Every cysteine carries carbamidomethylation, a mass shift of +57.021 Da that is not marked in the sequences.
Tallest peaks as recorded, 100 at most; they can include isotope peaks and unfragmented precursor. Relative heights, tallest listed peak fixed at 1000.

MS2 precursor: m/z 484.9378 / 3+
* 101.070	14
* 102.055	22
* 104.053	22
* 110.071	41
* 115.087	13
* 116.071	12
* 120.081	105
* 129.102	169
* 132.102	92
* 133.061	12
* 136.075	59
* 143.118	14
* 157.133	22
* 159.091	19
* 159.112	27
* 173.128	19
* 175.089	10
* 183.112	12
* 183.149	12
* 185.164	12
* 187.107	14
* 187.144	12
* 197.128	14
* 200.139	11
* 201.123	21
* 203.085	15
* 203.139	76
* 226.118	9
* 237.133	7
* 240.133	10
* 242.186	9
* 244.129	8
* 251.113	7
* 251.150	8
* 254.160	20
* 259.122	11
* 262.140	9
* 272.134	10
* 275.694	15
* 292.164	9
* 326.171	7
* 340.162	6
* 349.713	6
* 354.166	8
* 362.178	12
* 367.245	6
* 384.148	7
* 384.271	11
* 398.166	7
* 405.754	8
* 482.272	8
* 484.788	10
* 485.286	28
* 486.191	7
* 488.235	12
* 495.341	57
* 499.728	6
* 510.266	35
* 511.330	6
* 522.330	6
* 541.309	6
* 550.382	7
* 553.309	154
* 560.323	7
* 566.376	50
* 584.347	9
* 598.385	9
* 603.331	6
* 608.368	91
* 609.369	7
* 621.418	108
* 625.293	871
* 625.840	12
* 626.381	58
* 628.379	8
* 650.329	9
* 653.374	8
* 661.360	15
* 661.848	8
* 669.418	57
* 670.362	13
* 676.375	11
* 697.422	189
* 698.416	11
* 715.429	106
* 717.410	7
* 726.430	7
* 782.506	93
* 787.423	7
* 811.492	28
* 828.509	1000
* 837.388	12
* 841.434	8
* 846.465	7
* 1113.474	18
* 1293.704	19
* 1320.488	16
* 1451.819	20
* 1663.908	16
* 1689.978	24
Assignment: [Gln->pyro-Glu]-QLERDPRIKMAL, probability 90%
Mods: cyclisation to pyroglutamate on the N-terminus; Chemical formula: C63H109N19O18S; Mass error: -0.2 ppm; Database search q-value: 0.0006; Protein: Neuroendocrine convertase 2 (Pcsk2, P21661); Precursor neutral mass: 1451.792 Da; Order taken from the database: Q1-E3, P6-M10
Fragment ions: y7 (828.509), b5 (625.293), y1 (132.102), y2 (203.139), internal-PRIKM (626.381), internal-PRIK (495.341), b4 (510.266), y7-NH3 (811.492), imm M (104.053), imm E (102.055), internal-PR (254.160), b11 2+ (661.360), internal-MA (203.085), imm Q (101.070), a2 (197.128), b10 2+ (625.840), internal-MA-CO (175.089), internal-RD (272.134), internal-IK (242.186), b3 (354.166), a4 (482.272), a3 (326.171), internal-PRI (367.245)

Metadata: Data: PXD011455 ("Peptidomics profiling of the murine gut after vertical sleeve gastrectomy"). The sample comes from Mus musculus. Recorded for this sample: extract: 80% acetonitrile supernatant, HLB solid phase extraction, reduced and alkylated peptides. Measurement was carried out with no protease digestion. Instrument: Q Exactive.